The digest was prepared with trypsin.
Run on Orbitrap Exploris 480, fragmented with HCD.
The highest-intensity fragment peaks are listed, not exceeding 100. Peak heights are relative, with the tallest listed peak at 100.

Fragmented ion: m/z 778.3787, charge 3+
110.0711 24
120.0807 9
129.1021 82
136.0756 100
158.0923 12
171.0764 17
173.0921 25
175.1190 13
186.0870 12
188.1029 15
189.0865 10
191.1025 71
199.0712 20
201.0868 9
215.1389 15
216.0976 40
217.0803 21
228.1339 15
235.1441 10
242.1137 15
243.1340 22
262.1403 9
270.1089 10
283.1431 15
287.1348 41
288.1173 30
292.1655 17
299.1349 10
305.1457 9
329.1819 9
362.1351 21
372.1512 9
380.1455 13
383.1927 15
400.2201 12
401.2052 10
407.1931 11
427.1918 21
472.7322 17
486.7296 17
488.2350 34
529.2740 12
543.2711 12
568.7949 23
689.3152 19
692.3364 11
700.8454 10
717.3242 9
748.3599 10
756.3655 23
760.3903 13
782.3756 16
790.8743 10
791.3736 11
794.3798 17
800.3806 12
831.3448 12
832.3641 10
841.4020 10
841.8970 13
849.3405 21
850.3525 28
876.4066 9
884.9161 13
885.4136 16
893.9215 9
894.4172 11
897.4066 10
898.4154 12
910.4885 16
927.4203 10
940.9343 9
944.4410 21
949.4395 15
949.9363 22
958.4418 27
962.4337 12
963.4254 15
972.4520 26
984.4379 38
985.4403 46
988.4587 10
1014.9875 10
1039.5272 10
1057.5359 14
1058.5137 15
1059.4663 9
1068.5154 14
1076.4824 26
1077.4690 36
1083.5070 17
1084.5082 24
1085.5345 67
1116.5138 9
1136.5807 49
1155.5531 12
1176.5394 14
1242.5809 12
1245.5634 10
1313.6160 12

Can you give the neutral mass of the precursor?
It is 2332.114 Da, since (m/z − 1.00728) × 3 gives that value.

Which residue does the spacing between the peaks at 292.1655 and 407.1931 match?
The gap equals 115.0276 and corresponds to aspartate (D), which has a residue mass of 115.0269.

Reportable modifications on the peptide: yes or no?
No modifications to list.

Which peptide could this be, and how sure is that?
YKDNLNSHLPSNQSTSELNTA
Estimated probability: 0.90

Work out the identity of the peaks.
Imm-H = 110.0711 | Imm-Y = 136.0756 | y2-H2O = 173.0921 | y2 = 191.1025 | y3-H2O = 287.1348 | y3-NH3 = 288.1173 | b2 = 292.1655 | PSN internal = 299.1349 | y3 = 305.1457 | LNT internal = 329.1819 | y4-H2O = 400.2201 | y4-NH3 = 401.2052 | b3 = 407.1931 | PSNQ internal = 427.1918 | b8²⁺ = 486.7296 | b9²⁺ = 543.2711 | b12²⁺ = 692.3364 | b6 = 748.3599 | b13²⁺ = 756.3655 | b14-H2O²⁺ = 790.8743 | b14-NH3²⁺ = 791.3736 | b15-H2O²⁺ = 841.4020 | b15-NH3²⁺ = 841.8970 | b16-H2O²⁺ = 884.9161 | b16-NH3²⁺ = 885.4136 | b16²⁺ = 893.9215 | b16²⁺ iso1 = 894.4172 | b17-H2O²⁺ = 949.4395 | b17-NH3²⁺ = 949.9363 | b17²⁺ = 958.4418 | b8 = 972.4520 | b18²⁺ = 1014.9875 | a9 = 1057.5359 | b9-NH3 = 1068.5154 | b9 = 1085.5345

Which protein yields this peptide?
Cyclin-dependent kinase 6 (Cdk6, Q64261), residues 306 to 326.